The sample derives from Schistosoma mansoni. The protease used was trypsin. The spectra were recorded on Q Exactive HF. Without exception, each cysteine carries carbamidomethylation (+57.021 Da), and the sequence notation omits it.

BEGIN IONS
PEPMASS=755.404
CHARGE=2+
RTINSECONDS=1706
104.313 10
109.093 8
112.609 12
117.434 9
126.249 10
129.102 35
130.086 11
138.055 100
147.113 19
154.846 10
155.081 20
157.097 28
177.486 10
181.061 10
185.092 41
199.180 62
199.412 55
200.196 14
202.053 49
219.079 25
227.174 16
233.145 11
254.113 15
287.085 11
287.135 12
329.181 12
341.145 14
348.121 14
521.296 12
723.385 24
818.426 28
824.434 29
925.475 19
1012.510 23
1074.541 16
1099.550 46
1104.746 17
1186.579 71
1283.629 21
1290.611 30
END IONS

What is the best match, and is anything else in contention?
ILPSSSTTTTTATTK
Est. probability: 0.99

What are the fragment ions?
* 147.113 = y1
* 521.296 = y5
* 723.385 = y7
* 824.434 = y8
* 925.475 = y9
* 1012.510 = y10
* 1099.550 = y11
* 1186.579 = y12
* 1283.629 = y13
* 227.174 = b2
* 129.102 = y1-H2O
* 130.086 = y1-NH3
* 199.180 = a2
Looks chimeric with: AM(+15.99)ESQQASLEAEAK, charge 2, m/z 754.85; its peaks: b2 219.079, b3 348.121, y8 818.426, y10 1074.541, y12 1290.611